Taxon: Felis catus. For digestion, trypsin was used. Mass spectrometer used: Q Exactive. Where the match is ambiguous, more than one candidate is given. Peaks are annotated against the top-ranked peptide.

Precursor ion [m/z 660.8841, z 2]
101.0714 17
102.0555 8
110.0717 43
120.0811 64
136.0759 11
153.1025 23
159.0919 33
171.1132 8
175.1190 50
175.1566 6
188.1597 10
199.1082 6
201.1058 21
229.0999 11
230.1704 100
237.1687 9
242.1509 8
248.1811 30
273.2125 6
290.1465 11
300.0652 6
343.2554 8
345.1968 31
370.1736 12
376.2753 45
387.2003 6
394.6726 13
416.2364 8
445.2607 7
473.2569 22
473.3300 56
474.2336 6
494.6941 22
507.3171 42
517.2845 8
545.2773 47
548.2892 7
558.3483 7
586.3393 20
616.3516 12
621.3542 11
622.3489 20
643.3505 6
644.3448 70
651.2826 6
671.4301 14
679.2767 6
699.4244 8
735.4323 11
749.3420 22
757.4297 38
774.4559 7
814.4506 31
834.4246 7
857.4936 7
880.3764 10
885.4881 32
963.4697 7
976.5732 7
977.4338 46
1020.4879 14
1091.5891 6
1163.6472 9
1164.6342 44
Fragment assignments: immonium Q at 101.0714, cleaved tag at 230.1704, b1 at 345.1968, y1 at 376.2753, a2 at 445.2607, b2 at 473.2569, y2 at 507.3171, a3 at 558.3483, b3 at 586.3393, y3 at 622.3489, a4 at 671.4301, b4 at 699.4244, y4 at 735.4323, b5 at 814.4506, y6 at 976.5732
Peptide call: [TMT6plex]-DQLIDMK[TMT6plex] (98%)
PTMs: a TMT 6/10/11-plex tag on the N-terminus and a TMT 6/10/11-plex tag on K7; Calculated monoisotopic mass: 1319.7525 Da; Bonds covered: 6 of 6; Protein match: Fibrinogen alpha chain (FGA, A0ABI7Z0H7); Neutral mass: 1319.754 Da; Stretches of unproven order: none